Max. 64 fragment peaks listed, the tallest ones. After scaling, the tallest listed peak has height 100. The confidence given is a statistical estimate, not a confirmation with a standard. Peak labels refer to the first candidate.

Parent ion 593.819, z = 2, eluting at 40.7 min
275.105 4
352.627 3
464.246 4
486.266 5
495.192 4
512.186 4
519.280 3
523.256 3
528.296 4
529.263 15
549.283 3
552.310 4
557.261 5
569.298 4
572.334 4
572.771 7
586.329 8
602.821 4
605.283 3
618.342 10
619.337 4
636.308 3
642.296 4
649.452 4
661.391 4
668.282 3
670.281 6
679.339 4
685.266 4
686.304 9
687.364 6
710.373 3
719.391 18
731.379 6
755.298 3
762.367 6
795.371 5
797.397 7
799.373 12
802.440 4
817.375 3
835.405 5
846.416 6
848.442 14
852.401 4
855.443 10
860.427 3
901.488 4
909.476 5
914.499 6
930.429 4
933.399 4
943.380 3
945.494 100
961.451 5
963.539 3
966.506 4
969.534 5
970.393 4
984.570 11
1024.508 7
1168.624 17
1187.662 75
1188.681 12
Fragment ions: 618.342 -> y6, 719.391 -> y7 +T, 848.442 -> y8 +E, 945.494 -> y9 +P, 569.298 -> b5, 464.246 -> y9-H2O++, 557.261 -> int(PETGTA)
Ranking:
* QLPETGTAELK: probable, 90%
Mods: none
Matched intensity: 29%
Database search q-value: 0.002
Species: Homo sapiens
Order taken from the database: Q1-L2, G6-K11

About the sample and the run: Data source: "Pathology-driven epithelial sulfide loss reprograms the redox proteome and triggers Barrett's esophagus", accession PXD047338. Sampled organism(s): Homo sapiens. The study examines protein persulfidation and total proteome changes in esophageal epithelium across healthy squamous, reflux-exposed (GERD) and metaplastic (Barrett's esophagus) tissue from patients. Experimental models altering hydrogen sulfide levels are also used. The digestion used trypsin. The instrument used was timsTOF Pro 2.